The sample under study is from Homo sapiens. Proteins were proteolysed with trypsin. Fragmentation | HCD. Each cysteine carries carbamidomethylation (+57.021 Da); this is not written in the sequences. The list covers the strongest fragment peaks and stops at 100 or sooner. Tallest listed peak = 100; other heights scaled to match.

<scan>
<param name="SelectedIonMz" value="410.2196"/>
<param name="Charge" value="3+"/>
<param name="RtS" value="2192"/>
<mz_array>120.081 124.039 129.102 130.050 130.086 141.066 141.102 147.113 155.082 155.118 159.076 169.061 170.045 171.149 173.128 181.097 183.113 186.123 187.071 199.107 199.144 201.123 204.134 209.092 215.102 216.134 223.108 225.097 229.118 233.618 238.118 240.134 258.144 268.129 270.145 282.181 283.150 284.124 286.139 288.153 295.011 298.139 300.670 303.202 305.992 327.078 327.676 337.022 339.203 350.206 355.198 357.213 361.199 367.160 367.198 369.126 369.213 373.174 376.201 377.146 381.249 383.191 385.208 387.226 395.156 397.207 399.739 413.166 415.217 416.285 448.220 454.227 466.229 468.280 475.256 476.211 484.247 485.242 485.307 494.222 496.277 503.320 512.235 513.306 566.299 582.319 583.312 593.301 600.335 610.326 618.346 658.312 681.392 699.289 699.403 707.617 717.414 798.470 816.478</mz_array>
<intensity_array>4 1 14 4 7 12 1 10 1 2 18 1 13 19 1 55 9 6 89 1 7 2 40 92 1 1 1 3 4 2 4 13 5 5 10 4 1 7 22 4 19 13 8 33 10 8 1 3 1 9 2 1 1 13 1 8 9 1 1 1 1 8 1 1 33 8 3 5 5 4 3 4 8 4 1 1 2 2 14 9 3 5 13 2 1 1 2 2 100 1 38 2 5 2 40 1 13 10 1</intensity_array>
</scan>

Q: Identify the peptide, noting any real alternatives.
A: EPGEVVDSLVGK
Estimated confidence: high, 99%
Lower-ranked matches: none

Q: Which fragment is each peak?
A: 129.10 y1-H2O, 130.09 y1-NH3, 147.11 y1, 155.08 int. PG, 159.08 int. GE-CO, 169.06 int. GE-H2O, 171.15 int. VV-CO, 173.13 int. SL-CO, 183.11 int. SL-H2O, 186.12 y2-H2O, 187.07 int. GE, 199.11 a2, 199.14 int. VV, 201.12 int. SL, 204.13 y2, 209.09 b2-H2O, 215.10 int. VD, 229.12 int. EV, 268.13 int. GEV-H2O, 284.12 b3, 286.14 int. GEV, 300.67 y6-H2O 2+, 303.20 y3, 350.21 y7-H2O 2+, 357.21 int. SLVG, 383.19 int. PGEV, 385.21 int. GEVV, 395.16 b4-H2O, 399.74 y8-H2O 2+, 413.17 b4, 415.22 int. VDSL, 416.29 y4, 485.31 y5-H2O, 494.22 b5-H2O, 503.32 y5, 512.24 b5, 600.34 y6-H2O, 618.35 y6, 699.40 y7-H2O, 717.41 y7, 798.47 y8-H2O, 816.48 y8

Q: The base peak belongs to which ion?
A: The identity of the m/z 600.335 peak is y6-H2O: the last 6 residues (DSLVGK), charge 1+ after loss of water.

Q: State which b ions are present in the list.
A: b3, b4 and b5.

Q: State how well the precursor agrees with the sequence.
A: +1.9 ppm, based on a calculated m/z of 410.2188.